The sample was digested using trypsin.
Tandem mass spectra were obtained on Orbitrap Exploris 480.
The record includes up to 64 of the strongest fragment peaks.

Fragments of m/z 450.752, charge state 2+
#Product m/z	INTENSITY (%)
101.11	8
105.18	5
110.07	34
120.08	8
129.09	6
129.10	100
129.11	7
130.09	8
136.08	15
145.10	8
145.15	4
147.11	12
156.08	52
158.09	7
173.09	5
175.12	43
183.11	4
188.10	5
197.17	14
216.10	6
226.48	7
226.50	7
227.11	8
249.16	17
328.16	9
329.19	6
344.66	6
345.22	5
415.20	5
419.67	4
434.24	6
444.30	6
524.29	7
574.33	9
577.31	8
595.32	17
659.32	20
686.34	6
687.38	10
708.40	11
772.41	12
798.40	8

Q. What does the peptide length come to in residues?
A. Number of residues: 8.

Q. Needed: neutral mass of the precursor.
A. 899.489 Da; that is (m/z − 1.00728) times 2.

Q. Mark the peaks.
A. 156.08 y1 +H, 227.11 y2 +A, 328.16 y3 +T, 659.32 y6 +ALM(+15.99), 772.41 y7 +L, 524.29 y5-64, 595.32 y6-64, 329.19 b6-17^2, 101.11 a1, 110.07 H immonium

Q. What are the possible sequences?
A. KLALM(+15.99)TAH - secure, 99%